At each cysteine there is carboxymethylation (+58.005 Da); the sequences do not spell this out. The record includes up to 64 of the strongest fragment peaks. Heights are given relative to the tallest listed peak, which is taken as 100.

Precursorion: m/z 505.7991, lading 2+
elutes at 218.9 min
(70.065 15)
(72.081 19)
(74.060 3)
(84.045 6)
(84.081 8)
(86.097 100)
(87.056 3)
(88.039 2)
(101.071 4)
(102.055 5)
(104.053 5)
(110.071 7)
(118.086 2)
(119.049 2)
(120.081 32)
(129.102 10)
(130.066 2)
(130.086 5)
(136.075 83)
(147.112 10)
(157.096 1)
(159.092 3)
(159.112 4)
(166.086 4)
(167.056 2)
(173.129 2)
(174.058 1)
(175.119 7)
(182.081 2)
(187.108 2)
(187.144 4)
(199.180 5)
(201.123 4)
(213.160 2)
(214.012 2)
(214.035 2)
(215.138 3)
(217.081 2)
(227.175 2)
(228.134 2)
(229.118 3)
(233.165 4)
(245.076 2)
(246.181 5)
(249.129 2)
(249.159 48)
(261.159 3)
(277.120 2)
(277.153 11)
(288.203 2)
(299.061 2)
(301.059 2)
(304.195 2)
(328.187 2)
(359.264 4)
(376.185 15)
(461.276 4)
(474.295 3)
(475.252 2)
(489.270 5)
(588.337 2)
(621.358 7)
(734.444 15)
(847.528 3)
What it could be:
* YLLFDLVK | 99%
Modifications: none
Formula: C51H79N9O12
Calculated monoisotopic mass: 1009.5848 Da
Precursor mass error: -1.2 ppm
Intensity explained: 78%
Cleavages seen: 7 of 7
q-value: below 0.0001
From protein: NADH dehydrogenase [ubiquinone] 1 alpha subcomplex subunit 9, mitochondrial (NDUFA9, F7B597)
Location: 271-278
Protein's organism: Callithrix jacchus
Residues whose order the peaks leave open: none
Matched peaks:
- L/I immonium, 86.097
- Y immonium, 136.075
- a2, 249.159
- F immonium, 120.081
- V immonium, 72.081
- internal LFD, 376.185
- y6, 734.444
- b2, 277.153
- y1, 147.112
- y1-H2O, 129.102
- K-NH3 immonium, 84.081
- y5, 621.358
- internal LLFD, 489.270
- internal LL-CO, 199.180
- y1-NH3, 130.086
- y2, 246.181
- internal DL-CO, 201.123
- internal LF-CO, 233.165
- y3, 359.264
- internal DL, 229.118
- y4, 474.295
- y7, 847.528
- internal LF, 261.159
- internal LL, 227.175
- internal FDLV, 475.252
- internal LV, 213.160
- D immonium, 88.039
- internal DLV, 328.187

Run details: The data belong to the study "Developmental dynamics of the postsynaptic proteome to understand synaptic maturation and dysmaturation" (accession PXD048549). The study's record names Callithrix jacchus and Mus musculus. The sample: health: normal; time: adult; extract: postsynaptic density fraction. enzyme=trypsin. Fragmentation: HCD; instrument: Q Exactive HF-X.